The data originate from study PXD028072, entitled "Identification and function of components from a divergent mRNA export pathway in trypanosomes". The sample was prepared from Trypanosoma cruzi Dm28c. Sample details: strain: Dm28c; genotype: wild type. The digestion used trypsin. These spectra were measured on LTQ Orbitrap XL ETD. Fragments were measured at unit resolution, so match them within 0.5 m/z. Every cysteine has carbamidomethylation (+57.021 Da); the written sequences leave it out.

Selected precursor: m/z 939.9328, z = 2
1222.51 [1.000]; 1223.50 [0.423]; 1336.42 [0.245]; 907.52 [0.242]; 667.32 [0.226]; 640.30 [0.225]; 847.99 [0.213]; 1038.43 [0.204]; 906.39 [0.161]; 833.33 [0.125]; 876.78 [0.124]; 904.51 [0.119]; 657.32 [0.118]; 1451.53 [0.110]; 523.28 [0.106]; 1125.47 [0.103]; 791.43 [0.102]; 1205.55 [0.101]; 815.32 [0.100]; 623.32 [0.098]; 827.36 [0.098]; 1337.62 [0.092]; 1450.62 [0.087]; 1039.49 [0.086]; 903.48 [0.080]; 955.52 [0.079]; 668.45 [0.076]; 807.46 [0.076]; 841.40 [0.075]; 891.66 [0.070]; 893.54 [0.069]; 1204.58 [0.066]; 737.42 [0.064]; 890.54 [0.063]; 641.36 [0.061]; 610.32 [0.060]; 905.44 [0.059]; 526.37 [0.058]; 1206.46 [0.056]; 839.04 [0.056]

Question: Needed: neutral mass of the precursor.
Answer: Evaluating 2 × (m/z − 1.00728) gives 1877.851 Da.

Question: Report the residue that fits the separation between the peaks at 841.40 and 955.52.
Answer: The distance between the peaks is 114.12, which fits the residue mass of asparagine (N), 114.04.

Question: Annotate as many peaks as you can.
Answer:
* 523.28 = y4
* 526.37 = b5-NH3
* 610.32 = y5
* 640.30 = b6-NH3
* 641.36 = b6-NH3 13C
* 657.32 = b6
* 667.32 = y6
* 668.45 = y6 13C
* 737.42 = b7-NH3
* 791.43 = y14(2+)
* 827.36 = y7
* 839.04 = y15-H2O(2+)
* 841.40 = b8
* 847.99 = y15(2+)
* 904.51 = y16(2+)
* 906.39 = y8-H2O
* 955.52 = b9
* 1038.43 = y9
* 1039.49 = y9 13C
* 1125.47 = y10
* 1204.58 = y11-H2O
* 1205.55 = y11-NH3
* 1206.46 = y11-NH3 13C
* 1222.51 = y11
* 1223.50 = y11 13C
* 1450.62 = y13

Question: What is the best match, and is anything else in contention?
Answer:
1) AILMNNPSNPCGSNFSR	0.99

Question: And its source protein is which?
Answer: Tyrosine aminotransferase (TCDM_06595, V5BGG8), residues 179 to 195 (not unique: other genes encoding it, 1).

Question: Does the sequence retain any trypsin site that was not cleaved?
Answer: It has none.